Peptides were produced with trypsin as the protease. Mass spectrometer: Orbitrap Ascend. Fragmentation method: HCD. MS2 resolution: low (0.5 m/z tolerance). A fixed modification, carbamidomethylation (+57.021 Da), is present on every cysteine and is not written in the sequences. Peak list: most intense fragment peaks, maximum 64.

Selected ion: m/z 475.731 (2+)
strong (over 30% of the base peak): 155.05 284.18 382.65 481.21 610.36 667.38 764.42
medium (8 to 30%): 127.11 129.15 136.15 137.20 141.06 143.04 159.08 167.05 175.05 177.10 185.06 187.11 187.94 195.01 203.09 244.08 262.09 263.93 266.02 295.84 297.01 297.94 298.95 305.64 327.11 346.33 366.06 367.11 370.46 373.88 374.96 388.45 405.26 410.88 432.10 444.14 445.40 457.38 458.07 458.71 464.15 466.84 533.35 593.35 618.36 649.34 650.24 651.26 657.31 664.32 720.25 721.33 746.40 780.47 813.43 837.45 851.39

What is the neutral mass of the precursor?
Result 949.447 Da; calc: (m/z − 1.00728) × 2.

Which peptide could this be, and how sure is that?
GEPGPNDVR[Label:13C(6)15N(4)]
Confidence: 0.99

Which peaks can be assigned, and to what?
{"185.06": "y1 +R[Label:13C(6)15N(4)]", "610.36": "y5", "667.38": "y6 +G", "764.42": "y7 +P", "382.65": "y7^2+", "187.11": "b2 +GE", "593.35": "y5-17", "746.40": "y7-18", "159.08": "a2", "284.18": "b3 or y2", "649.34": "b7-18 or y6-18", "466.84": "prec-18^2+"}

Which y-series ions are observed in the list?
y1, y5, y6 and y7.

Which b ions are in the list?
b2.

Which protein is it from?
La-related protein 1 (LARP1, Q6PKG0), residues 37 to 45.

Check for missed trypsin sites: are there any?
No, none.